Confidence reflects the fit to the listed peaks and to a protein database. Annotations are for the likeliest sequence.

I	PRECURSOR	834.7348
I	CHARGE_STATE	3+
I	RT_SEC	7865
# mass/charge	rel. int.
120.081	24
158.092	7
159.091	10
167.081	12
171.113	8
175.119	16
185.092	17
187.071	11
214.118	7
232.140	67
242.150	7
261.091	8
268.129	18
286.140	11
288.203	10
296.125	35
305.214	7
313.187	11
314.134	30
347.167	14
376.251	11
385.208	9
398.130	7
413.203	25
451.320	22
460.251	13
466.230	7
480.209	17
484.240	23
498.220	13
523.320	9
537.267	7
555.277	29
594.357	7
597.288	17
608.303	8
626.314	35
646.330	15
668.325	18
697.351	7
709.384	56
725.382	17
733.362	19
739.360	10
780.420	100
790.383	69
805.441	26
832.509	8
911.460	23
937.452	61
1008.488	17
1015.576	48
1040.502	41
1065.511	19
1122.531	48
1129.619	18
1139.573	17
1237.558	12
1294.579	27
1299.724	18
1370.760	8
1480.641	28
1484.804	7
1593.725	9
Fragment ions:
ion	m/z
y1	175.119
y2	232.140
y3	347.167
y4	460.251
y5	646.330
y6	733.362
y7	790.383
y8	937.452
y9	1008.488
y10	1065.511
y11	1122.531
y12	1237.558
y13	1294.579
y15	1480.641
y16	1593.725
b2	185.092
b5	498.220
b6	597.288
b7	668.325
b8	739.360
y1-NH3	158.092
b2-H2O	167.081
b5-H2O	480.209
VA internal	171.113
GE internal	187.071
AAA internal	214.118
VAA internal	242.150
LDG internal	286.140
PSE-H2O internal	296.125
VAAA internal	313.187
PSE internal	314.134
PSEV internal	413.203
PSEVA internal	484.240
PSEVAA internal	555.277
immonium F	120.081
immonium W	159.091
Sequence: [Acetyl]-AAPSEVAAAVLGEGDGGAFGSWLDGR
Probability correct: 99%
Alternative assignments: none
PTMs: acetylation on the N-terminus
Formula: C109H164N30O38
Calculated monoisotopic mass: 2501.1823 Da
Precursor mass error: +0.1 ppm
Neutral mass: 2501.183 Da
Likely co-fragmented peptide: [TMTpro]-AFADAMEVIPSTLAENAGLNPISTVTELR, 4+, precursor 834.44. Ions: y2 288.203, b2 523.320, b3 594.357, b4 709.384, b5 780.420, y7 805.441, b6 911.460, y9 1015.576, b7 1040.502, y10 1129.619, b8 1139.573, y12 1299.724, y13 1370.760, y14 1484.804

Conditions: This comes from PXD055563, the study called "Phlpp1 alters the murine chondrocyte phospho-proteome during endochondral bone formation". The sample was taken from Mus musculus. The study asks whether the phosphatases Phlpp1 and Phlpp2 regulate endochondral ossification and how their loss changes chondrocyte signaling. Chondrocytes from wild type, Phlpp1-/-, Phlpp2-/- and Phlpp1/2 double knockout mice were profiled by TMTpro-multiplexed total and phospho-proteomics, alongside transcriptomics. Experimental condition: material: chondrocytes; extract: total protein (unenriched); fraction: 08. Digestion of the proteins employed trypsin. Mass spectrometer: Orbitrap Fusion Lumos.